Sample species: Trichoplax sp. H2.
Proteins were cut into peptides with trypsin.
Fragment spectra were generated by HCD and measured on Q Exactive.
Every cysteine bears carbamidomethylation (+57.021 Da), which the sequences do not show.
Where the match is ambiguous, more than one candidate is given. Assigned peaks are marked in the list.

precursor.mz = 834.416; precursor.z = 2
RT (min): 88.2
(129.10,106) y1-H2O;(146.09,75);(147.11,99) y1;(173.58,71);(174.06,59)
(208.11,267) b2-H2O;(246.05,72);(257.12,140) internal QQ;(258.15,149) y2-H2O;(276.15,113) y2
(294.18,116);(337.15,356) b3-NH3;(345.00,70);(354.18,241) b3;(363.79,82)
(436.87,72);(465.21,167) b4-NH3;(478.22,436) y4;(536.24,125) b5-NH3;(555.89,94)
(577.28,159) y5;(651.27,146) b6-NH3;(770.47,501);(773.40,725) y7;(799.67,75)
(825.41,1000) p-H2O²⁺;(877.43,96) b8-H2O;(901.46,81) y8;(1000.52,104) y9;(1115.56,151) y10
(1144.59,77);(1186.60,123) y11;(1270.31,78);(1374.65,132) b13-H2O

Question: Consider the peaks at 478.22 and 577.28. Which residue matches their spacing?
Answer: Gap 99.06: valine (V), residue mass 99.07.

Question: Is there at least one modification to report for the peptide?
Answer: No reportable modification.

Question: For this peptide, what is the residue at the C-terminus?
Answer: Lysine, i.e. K.

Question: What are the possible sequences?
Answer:
1) QPQQADVQPVVSDEK (0.99)

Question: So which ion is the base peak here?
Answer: That's p-H2O²⁺ at m/z 825.41, in other words the whole peptide after loss of water.

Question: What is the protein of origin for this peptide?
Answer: Uncharacterized protein (TRIADDRAFT_24576, B3RTK8, Trichoplax adhaerens), residues 52 to 66.

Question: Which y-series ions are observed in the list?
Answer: y1, y2, y4, y5, y7, y8, y9, y10 and y11.